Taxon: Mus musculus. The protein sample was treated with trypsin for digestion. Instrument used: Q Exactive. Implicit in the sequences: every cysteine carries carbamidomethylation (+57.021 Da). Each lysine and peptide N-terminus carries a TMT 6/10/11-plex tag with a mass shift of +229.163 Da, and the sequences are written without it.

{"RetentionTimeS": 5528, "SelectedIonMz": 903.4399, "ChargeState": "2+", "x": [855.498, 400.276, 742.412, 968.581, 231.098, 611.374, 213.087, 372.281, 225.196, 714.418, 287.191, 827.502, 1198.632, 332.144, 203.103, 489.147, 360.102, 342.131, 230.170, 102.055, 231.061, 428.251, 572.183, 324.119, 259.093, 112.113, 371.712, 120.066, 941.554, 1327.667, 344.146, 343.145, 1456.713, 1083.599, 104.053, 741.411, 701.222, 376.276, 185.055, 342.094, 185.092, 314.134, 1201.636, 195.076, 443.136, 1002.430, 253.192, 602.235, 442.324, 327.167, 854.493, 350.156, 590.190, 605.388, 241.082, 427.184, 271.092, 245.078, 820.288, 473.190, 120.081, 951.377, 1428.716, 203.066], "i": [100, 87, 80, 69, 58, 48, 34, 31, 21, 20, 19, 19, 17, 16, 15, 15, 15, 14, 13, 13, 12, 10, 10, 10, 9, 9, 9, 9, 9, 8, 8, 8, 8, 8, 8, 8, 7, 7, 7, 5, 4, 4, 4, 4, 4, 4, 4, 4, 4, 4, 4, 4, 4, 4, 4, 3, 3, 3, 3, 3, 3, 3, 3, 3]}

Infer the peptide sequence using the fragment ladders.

The precursor appears at m/z 903.4399 with charge 2+; its neutral mass is 1804.865 Da.

We read the y series from the C-terminus, starting from water plus a proton (19.018):
y1 120.066: +101.048 = T
y3 350.156: +230.090 = a mass that would fit E + T, or M + V
y? 951.377: +601.221 = an unresolved gap
Between the last y ion and the whole peptide (MH+): 854.50 = an unresolved gap

b ions read from the N-terminal end; the starting point is a proton (1.007):
b1 287.191: +286.184 = G with the terminal +229.16
b2 400.276: +113.085 = L/I
b4 611.374: +211.098 = a mass that would fit N + P
b5 742.412: +131.038 = M
b6 855.498: +113.086 = L/I
b7 968.581: +113.083 = L/I
b8 1083.599: +115.018 = tentatively D
b9 1198.632: +115.033 = D
b10 1327.667: +129.035 = E
b11 1456.713: +129.046 = E
MH+ minus water minus the last b ion: 331.15 = an unresolved gap

These singly charged ions give only part of the sequence: GL{211.098}MLL{115.018}DEE{230.090}T. I and L are not distinguished.

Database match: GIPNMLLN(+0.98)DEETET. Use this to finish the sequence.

The gap of 211.098 is PN, calculated 211.096.
The gap of 115.018 is N(+0.98), calculated 115.027.
The gap of 230.090 is TE, calculated 230.090.
Calculated mass 1804.860 Da; observed 1804.865 Da.

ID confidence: 99%
Matched peaks: y1+ at 120.066; y3+ at 350.156; y8+ at 951.377; b1+ at 287.191; b2+ at 400.276; b4+ at 611.374; b5+ at 742.412; b6+ at 855.498; b7+ at 968.581; b8+ at 1083.599; b9+ at 1198.632; b10+ at 1327.667; b11+ at 1456.713; y1-H2O+ at 102.055; y2-H2O+ at 231.098; y3-H2O+ at 332.144; y7-H2O+ at 820.288; a2+ at 372.281; a5+ at 714.418; a6+ at 827.502; a11+ at 1428.716; int. N(+0.98)D-CO at 203.066; int. N(+0.98)D at 231.061; int. EE-H2O at 241.082; int. DE at 245.078; int. EE at 259.093; int. N(+0.98)DE-H2O at 342.094; int. PNM at 343.145; int. LN(+0.98)D at 344.146; int. N(+0.98)DE at 360.102; int. LN(+0.98)DE at 473.190; int. N(+0.98)DEE at 489.147; imm(M) at 104.053; cleaved tag at 230.170